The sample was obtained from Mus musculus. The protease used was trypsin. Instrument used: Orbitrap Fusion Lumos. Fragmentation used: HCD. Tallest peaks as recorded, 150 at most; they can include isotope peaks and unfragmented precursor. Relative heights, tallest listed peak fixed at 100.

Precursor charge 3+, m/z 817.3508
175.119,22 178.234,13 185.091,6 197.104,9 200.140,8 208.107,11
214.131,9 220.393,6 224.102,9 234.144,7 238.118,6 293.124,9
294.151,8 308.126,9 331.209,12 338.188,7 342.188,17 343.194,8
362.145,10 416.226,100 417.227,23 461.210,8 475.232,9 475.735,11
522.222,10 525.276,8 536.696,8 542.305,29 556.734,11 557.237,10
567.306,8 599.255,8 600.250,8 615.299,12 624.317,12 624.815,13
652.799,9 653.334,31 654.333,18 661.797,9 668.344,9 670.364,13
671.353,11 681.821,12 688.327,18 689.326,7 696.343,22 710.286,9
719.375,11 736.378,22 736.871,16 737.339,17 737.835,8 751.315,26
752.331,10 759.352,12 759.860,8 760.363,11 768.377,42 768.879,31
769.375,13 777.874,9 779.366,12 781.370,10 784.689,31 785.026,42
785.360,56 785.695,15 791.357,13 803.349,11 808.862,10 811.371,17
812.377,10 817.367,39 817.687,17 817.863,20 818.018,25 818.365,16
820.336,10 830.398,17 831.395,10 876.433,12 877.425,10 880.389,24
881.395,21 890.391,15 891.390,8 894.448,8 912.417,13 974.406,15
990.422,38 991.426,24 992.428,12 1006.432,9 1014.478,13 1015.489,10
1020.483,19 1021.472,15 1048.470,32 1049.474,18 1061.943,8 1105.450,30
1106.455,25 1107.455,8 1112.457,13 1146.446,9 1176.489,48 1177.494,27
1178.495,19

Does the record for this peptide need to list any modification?
Yes, list phosphorylation on S9, carbamidomethylation on C15 and carbamidomethylation on C16.

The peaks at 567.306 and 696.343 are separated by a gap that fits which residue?
Observed difference: 129.037. Matching residue: glutamate (E). Residue mass: 129.043.

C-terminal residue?
Arginine, written R.

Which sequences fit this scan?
{"GRQPGAEDS[+79.9663]PAKADC[+57.0215]C[+57.0215]GAPNGVR": "99%"}

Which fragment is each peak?
parent-H3PO4(3+) M+2 785.360; y11 1176.489; parent-H3PO4(3+) M+1 785.026; y9 990.422; b11-H3PO4 1048.470; y7-NH3 653.334; parent-H3PO4(3+) 784.689; y10 1105.450; y5 542.305; y11 M+1 1177.494; y10 M+1 1106.455; y9 M+1 991.426; b9-H3PO4 880.389; b7 696.343; y1 175.119; b9-H3PO4 M+1 881.395; y11 M+2 1178.495; b11-H3PO4 M+1 1049.474; y7-NH3 M+1 654.333; y8 830.398; b3 342.188; b8 811.371; parent-H3PO4(3+) M+3 785.695; b13-H3PO4(2+) M+1 624.815; y7 670.364; y9 M+2 992.428; b13-H3PO4(2+) 624.317; y3 331.209; b14-H3PO4(2+) 681.821; y15(2+) 820.336; y8 M+1 831.395; b8 M+1 812.377; y12(2+) 652.799; b11 1146.446; b2 214.131; a7 668.344; b2-NH3 197.104; AK internal 200.140; y5-NH3 525.276; y10 M+2 1107.455; b6 567.306; b3 M+1 343.194

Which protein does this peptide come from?
Sphingosine-1-phosphate phosphatase 1 (Sgpp1, Q9JI99), residues 57 to 79.

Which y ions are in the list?
y1, y3, y5, y7, y8, y9, y10, y11, y12 and y15.